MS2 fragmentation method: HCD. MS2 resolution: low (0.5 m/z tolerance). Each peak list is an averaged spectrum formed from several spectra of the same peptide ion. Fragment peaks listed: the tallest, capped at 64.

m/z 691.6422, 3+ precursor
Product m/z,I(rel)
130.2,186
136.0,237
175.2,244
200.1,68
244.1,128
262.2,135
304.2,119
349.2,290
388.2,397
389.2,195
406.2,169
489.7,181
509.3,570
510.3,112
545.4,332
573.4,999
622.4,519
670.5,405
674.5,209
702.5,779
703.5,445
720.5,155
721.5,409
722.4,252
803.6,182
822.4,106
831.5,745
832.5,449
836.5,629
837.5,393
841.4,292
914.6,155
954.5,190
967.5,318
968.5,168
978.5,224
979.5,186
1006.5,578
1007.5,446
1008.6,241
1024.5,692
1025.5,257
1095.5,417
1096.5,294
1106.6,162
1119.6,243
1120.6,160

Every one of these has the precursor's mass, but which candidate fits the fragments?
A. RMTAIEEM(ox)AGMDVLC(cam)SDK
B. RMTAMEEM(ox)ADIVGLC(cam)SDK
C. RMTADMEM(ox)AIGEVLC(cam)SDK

RMTAIEEM(ox)AGMDVLC(cam)SDK, choice A.

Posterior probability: 0.99
Matched peaks: 262.2 = y2+; 349.2 = y3+; 175.2 = y3++; 509.3 = y4+; 622.4 = y5+; 721.5 = y6+; 836.5 = y7+; 967.5 = y8+; 1024.5 = y9+; 1095.5 = y10+; 573.4 = b5+; 702.5 = b6+; 831.5 = b7+; 978.5 = b8+; 489.7 = b8++; 1106.6 = b10+; 130.2 = y1-NH3+; 244.1 = y2-H2O+; 674.5 = a6+; 510.3 = y4+ M+1; 703.5 = b6+ M+1; 832.5 = b7+ M+1; 837.5 = y7+ M+1; 968.5 = y8+ M+1; 1025.5 = y9+ M+1; 1096.5 = y10+ M+1